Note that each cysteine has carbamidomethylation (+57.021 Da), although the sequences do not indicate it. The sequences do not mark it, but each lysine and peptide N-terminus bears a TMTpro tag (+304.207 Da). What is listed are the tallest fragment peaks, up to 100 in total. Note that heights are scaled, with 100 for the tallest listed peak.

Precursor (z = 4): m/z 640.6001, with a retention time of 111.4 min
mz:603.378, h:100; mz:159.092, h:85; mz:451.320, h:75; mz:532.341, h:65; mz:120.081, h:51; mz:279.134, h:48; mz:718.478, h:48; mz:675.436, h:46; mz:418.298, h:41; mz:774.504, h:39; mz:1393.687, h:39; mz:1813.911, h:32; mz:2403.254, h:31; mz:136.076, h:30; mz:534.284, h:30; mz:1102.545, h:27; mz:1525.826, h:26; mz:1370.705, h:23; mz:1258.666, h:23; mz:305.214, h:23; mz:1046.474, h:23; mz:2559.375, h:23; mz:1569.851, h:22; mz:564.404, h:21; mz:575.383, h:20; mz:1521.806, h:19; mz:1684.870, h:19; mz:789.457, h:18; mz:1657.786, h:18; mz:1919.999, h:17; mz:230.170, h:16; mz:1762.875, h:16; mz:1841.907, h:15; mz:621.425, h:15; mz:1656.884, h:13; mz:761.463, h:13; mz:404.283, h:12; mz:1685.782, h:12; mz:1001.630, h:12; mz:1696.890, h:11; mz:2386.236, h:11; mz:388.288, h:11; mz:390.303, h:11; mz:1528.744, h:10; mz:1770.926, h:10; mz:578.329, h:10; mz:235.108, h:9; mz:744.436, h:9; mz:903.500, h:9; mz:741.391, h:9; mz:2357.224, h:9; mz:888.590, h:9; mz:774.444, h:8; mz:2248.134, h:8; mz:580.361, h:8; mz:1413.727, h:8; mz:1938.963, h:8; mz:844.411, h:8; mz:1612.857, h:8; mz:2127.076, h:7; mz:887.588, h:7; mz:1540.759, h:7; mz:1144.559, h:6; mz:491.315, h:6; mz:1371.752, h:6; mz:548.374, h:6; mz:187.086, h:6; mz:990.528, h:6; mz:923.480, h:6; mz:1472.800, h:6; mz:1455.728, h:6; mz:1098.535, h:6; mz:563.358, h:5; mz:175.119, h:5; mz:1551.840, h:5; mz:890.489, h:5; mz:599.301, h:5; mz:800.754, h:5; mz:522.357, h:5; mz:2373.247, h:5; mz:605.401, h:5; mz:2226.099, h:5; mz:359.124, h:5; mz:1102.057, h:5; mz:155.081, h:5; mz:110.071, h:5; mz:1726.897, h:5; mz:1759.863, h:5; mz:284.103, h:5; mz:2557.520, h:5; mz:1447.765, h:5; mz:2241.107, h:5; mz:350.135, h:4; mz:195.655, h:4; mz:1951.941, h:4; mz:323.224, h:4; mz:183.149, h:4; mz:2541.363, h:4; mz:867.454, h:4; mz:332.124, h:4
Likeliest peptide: INAWNSPTLPIYEPGLK and a calcium ion in place of two protons (+37.947 Da), position not fixed by the fragments (highly likely)
From protein: UDP-glucose 6-dehydrogenase (Ugdh, O70475)
Location: 42-58
Protein's organism: Mus musculus
Neutral mass: 2558.371 Da
Fragment annotation:
m/z 136.076: Imm-Y
m/z 155.081: PG internal
m/z 159.092: Imm-W
m/z 305.214: intact tag
m/z 390.303: a1
m/z 418.298: b1
m/z 451.320: y1
m/z 532.341: b2
m/z 564.404: y2
m/z 575.383: a3
m/z 603.378: b3
m/z 621.425: y3
m/z 718.478: y4
m/z 761.463: a4
m/z 789.457: b4
m/z 867.454: y5-H2O
m/z 903.500: b5
m/z 990.528: b6
m/z 1258.666: y8
m/z 1371.752: y9
m/z 1472.800: y10
m/z 1551.840: y11-H2O
m/z 1569.851: y11
m/z 1656.884: y12
m/z 1770.926: y13
m/z 1813.911: a13
m/z 1841.907: b13
m/z 1938.963: b14
m/z 2559.375: prec

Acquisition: The sample is from Mus musculus. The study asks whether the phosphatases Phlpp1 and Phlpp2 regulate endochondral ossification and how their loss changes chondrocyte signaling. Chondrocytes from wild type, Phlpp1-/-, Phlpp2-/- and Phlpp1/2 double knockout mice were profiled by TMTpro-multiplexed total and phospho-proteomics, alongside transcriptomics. The sample: material: chondrocytes; extract: total protein (unenriched); fraction: 04. Proteolysis: trypsin. The instrument in this experiment was Orbitrap Fusion Lumos.